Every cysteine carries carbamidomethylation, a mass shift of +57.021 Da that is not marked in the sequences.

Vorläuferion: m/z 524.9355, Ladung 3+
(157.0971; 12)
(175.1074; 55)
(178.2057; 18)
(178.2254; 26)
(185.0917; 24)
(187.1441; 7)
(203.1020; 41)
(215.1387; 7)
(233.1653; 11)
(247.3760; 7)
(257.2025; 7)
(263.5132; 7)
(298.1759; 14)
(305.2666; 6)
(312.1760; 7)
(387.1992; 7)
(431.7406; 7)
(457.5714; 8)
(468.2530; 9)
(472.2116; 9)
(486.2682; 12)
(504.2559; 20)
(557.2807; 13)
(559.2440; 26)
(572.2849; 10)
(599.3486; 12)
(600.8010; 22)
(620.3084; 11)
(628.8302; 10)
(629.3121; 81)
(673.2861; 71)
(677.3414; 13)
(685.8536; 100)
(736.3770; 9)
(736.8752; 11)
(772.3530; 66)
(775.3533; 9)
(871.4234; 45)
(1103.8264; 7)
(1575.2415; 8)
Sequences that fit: {"TTLGSK[GG]VVNSCHR": "99%"}
Modifications: a diglycine remnant of ubiquitin on K6
Calculated monoisotopic mass: 1571.7838 Da
Bonds covered: 11 of 12
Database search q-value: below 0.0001
Precursor neutral mass: 1571.785 Da
Ion assignments:
- a2, 175.1074
- b2-H2O, 185.0917
- internal-TL-CO, 187.1441
- b2, 203.1020
- internal-TL, 215.1387
- b3-H2O, 298.1759
- y2, 312.1760
- internal-GSK[GG], 387.1992
- y11+++, 457.5714
- y3, 472.2116
- internal-GSK[GG]V, 486.2682
- y8++, 557.2807
- y4, 559.2440
- y9++, 600.8010
- y10-H2O++, 620.3084
- y10++, 629.3121
- y5, 673.2861
- y11-NH3++, 677.3414
- y11++, 685.8536
- y12++, 736.3770
- y12++ 13C, 736.8752
- y6, 772.3530
- y7, 871.4234

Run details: The sample material stems from Homo sapiens. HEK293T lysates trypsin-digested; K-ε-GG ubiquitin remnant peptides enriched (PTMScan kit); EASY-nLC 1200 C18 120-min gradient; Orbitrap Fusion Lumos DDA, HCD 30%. The peptides result from digestion with trypsin. MS instrument: Orbitrap Fusion Lumos | fragmentation: HCD.